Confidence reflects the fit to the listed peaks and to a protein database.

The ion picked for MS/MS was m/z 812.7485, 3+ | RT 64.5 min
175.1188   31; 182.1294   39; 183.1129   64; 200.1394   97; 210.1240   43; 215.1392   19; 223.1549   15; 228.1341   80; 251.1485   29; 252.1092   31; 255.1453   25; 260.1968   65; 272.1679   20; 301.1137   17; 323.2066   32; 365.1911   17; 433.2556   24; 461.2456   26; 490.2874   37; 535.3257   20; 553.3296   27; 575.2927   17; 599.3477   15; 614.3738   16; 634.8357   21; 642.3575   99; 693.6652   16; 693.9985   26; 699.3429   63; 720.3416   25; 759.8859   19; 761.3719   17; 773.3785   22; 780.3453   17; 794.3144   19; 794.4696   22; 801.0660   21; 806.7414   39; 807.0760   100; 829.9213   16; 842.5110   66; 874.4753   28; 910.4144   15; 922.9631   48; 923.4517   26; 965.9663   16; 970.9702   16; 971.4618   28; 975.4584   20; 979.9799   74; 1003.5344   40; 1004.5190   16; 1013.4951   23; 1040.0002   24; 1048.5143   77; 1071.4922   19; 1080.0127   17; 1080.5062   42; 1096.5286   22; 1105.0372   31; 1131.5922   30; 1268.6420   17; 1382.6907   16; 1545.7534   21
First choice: QVIHNGEIYNHQELRDTELK (confidence 0.99)
Mass error: +1.8 ppm
Matched intensity: 62%
Annotated peaks:
y2	260.1968
y4	490.2874
y8	1003.5344
y9	1131.5922
y10	1268.6420
y10^2	634.8357
y11	1382.6907
y12	1545.7534
y12^2	773.3785
y13^2	829.9213
y15^2	922.9631
y16^2	979.9799
y17^2	1048.5143
y17^3	699.3429
y18^2	1105.0372
b2	228.1341
y16-18^2	970.9702
y16-17^2	971.4618
y17-17^2	1040.0002
y18-17^2	1096.5286
b2-18	210.1240
b3-18	323.2066
b4-17	461.2456
b5-17	575.2927
b7-17	761.3719
b18-18^2	1080.0127
b18-17^2	1080.5062
a2	200.1394
p-18^3	806.7414
p-17^3	807.0760
int(IH-28)	223.1549
int(IH)	251.1485
int(HN)	252.1092
int(NGE)	301.1137
int(IHN)	365.1911

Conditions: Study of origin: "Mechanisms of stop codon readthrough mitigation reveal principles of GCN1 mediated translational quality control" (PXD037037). The study covers Caenorhabditis elegans and Homo sapiens. Digestion enzyme: trypsin. Instrument used: Q Exactive HF. Fragmentation used: HCD.